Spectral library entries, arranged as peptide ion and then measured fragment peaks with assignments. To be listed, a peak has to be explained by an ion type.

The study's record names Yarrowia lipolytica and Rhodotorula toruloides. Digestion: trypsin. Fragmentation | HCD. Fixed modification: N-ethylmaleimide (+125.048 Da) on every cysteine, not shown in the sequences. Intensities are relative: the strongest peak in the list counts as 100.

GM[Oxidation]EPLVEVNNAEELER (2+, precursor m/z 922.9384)
<pre>
1202.5624 <100> <y10+>
1073.5189 <51> <y9+>
974.4525 <47> <y8+>
1511.7650 <45> <y13+>
1301.6315 <43> <y11+>
756.3879 <33> <y13++>
205.0629 <17> <b2+>
913.9387 <16> <prec-H2O++>
334.1059 <16> <b3+>
211.1428 <16> <int(PL)>
860.4094 <14> <y7+>
270.1073 <13> <b3-CH4SO+>
183.1484 <12> <int(PL-CO)>
1414.7164 <12> <y12+>
643.3100 <12> <b6+>
439.2552 <10> <int(EPLV)>
310.2121 <10> <int(PLV)>
546.2863 <10> <y4+>
746.3636 <8> <y6+>
175.1182 <6> <y1+>
579.3124 <6> <b6-CH4SO+>
675.3304 <6> <y5+>
772.3536 <6> <b7+>
417.2431 <6> <y3+>
1184.5424 <6> <y10-H2O+>
544.2416 <5> <b5+>
431.1588 <5> <b4+>
538.3234 <5> <int(PLVEV)>
304.1617 <5> <y2+>
615.3163 <5> <a6+>
914.4250 <4> <prec-NH3++>
957.4243 <4> <y8-NH3+>
516.2488 <4> <a5+>
367.1620 <4> <b4-CH4SO+>
890.9330 <4> <prec-CH4SO++>
871.4201 <4> <b8+>
1056.4965 <3> <y9-NH3+>
</pre>
Confidence: 0.99

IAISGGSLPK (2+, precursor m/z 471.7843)
<pre>
645.3557 <100> <y7+>
758.4395 <91> <y8+>
185.1273 <55> <b2+>
829.4760 <49> <y9+>
157.1324 <43> <a2+>
244.1642 <30> <y2+>
558.3239 <29> <y6+>
379.7231 <9> <y8++>
201.1222 <7> <int(IS)>
298.2108 <4> <b3+>
226.1540 <4> <y2-H2O+>
357.2482 <3> <y3+>
501.3039 <3> <y5+>
173.1273 <3> <int(IS-CO)>
385.2441 <3> <b4+>
740.4283 <2> <y8-H2O+>
272.1588 <2> <int(AIS)>
406.2362 <2> <y9-H2O++>
147.1118 <2> <y1+>
568.3082 <2> <b7-H2O+>
586.3146 <2> <b7+>
129.1012 <2> <y1-H2O+>
627.3420 <1> <y7-H2O+>
370.7175 <1> <y8-H2O++>
811.4633 <1> <y9-H2O+>
289.1132 <1> <int(SGGS)>
444.2826 <1> <y4+>
367.2344 <1> <b4-H2O+>
</pre>
Confidence: 0.99

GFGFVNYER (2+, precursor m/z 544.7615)
<pre>
884.4252 <100> <y7+>
177.1023 <83> <a2+>
120.0807 <63> <Imm-F>
680.3368 <58> <y5+>
581.2689 <50> <y4+>
205.0977 <23> <b2+>
262.1187 <22> <b3+>
827.4056 <18> <y6+>
136.0756 <17> <Imm-Y>
535.7622 <14> <prec-H2O++>
175.1189 <12> <y1+>
467.2261 <9> <y3+>
304.1640 <7> <y2+>
</pre>
Confidence: 0.99